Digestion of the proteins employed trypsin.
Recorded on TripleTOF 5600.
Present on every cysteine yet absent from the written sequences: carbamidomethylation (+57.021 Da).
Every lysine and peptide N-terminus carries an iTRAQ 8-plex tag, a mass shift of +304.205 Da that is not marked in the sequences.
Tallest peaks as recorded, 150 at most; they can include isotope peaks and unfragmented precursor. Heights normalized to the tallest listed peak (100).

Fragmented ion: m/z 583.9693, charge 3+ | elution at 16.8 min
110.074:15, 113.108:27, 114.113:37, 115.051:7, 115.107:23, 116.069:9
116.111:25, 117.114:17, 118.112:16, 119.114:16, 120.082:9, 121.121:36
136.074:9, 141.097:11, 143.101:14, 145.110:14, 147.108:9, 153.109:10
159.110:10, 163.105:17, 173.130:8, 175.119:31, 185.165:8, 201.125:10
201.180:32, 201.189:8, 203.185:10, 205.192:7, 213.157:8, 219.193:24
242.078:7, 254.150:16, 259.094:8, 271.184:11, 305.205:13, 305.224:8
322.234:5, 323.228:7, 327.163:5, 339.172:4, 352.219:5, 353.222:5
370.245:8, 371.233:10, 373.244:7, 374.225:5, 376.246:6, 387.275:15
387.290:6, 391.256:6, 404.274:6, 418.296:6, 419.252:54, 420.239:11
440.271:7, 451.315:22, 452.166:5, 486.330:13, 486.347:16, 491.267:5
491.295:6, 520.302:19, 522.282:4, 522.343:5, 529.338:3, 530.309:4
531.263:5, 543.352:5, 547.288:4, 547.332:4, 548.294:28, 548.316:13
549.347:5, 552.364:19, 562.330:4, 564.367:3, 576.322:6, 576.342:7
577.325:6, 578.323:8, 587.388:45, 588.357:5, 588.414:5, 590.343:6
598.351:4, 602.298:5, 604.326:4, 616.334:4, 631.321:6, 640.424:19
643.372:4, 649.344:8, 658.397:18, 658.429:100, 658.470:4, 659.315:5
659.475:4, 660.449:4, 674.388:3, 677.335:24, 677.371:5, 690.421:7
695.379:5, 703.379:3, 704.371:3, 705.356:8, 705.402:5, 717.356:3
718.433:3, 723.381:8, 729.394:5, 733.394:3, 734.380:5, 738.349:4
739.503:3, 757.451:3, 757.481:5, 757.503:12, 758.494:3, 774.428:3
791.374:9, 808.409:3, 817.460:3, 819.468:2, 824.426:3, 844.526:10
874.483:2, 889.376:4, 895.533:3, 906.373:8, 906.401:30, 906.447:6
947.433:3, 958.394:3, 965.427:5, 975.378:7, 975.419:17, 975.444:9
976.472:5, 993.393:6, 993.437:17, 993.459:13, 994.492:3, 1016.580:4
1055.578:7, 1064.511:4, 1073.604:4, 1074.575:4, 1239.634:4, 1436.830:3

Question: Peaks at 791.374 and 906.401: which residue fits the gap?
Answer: The separation is 115.027, consistent with asparagine (N) with deamidation at residue mass 115.027.

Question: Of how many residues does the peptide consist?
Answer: Number of residues: 14.

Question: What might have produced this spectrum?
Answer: NEEGGN[Deamidated]SVATVVLR
Confidence: 95%

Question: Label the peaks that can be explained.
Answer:
| m/z | ion |
|---|---|
| 113.108 | reporter ion |
| 114.113 | reporter ion |
| 115.051 | GG internal |
| 115.107 | reporter ion |
| 116.111 | reporter ion |
| 117.114 | reporter ion |
| 118.112 | reporter ion |
| 119.114 | reporter ion |
| 121.121 | reporter ion |
| 173.130 | TV-CO internal |
| 175.119 | y1+ |
| 201.125 | TV internal |
| 259.094 | EE internal |
| 370.245 | y3-NH3+ |
| 387.275 | y3+ |
| 391.256 | a1+ |
| 419.252 | b1+ |
| 486.347 | y4+ |
| 520.302 | a2+ |
| 531.263 | b2-NH3+ |
| 548.294 | b2+ |
| 587.388 | y5+ |
| 640.424 | y6-H2O+ |
| 649.344 | a3+ |
| 658.429 | y6+ |
| 677.335 | b3+ |
| 757.503 | y7+ |
| 791.374 | b5+ |
| 844.526 | y8+ |
| 889.376 | b6-NH3+ |
| 906.401 | b6+ |
| 975.444 | b7-H2O+ |
| 993.437 | b7+ |
| 1016.580 | y10+ |
| 1055.578 | y11-H2O+ |
| 1073.604 | y11+ |

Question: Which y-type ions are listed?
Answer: y1, y3, y4, y5, y6, y7, y8, y10 and y11.

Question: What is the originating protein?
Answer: CCT-theta (Ahy_A10g046958, A0A445B155), residues 369 to 382.